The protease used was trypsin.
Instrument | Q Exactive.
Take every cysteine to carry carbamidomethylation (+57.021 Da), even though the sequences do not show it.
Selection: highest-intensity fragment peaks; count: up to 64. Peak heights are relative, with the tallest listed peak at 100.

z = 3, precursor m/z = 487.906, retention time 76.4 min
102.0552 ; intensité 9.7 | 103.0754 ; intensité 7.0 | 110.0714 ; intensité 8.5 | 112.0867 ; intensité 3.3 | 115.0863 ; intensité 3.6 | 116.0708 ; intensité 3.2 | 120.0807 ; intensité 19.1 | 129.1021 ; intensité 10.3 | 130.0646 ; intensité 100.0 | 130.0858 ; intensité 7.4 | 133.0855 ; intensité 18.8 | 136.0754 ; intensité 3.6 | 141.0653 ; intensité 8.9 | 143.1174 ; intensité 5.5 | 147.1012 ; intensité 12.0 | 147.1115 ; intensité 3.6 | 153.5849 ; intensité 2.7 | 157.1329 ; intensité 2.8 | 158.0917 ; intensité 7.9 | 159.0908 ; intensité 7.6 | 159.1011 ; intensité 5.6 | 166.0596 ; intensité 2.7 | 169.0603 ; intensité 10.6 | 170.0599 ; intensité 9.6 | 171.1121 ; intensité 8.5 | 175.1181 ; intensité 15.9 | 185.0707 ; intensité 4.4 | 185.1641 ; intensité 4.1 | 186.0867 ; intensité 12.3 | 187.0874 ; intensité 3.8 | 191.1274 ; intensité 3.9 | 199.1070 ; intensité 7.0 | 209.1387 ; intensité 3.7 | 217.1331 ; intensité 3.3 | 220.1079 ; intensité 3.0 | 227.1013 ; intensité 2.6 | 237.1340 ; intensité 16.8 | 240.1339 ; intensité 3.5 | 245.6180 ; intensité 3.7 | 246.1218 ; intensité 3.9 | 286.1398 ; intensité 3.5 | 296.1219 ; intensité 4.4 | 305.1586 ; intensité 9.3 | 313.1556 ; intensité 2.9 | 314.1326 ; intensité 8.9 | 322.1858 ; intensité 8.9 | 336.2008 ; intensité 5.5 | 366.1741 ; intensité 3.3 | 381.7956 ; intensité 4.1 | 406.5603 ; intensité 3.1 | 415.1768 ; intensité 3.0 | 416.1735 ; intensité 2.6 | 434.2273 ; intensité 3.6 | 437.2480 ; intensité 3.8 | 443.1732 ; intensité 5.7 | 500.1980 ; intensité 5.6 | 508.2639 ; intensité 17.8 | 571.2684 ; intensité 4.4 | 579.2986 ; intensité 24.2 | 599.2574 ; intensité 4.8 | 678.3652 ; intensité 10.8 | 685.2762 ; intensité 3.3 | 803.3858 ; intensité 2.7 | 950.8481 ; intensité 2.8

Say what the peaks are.
175.12 (y1 +R), 322.19 (y2 +F), 508.26 (y3 +W), 579.30 (y4 +A), 678.37 (y5 +V), 186.09 (b2 +AN), 685.28 (b7), 305.16 (y2-NH3), 246.12 (y3-NH3++), 169.06 (b2-NH3), 366.17 (b4-H2O), 158.09 (a2), 286.14 (EGV internal), 296.12 (PTD-H2O internal), 314.13 (PTD internal), 443.17 (PTDE internal), 500.20 (PTDEG internal), 102.06 (E immonium), 112.09 (R-NH3 immonium), 120.08 (F immonium), 159.09 (W immonium)

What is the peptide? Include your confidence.
ANPTDEGVVAWFR, firm

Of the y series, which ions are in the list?
y1, y2, y3, y4 and y5.

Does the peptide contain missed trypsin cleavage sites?
None were missed.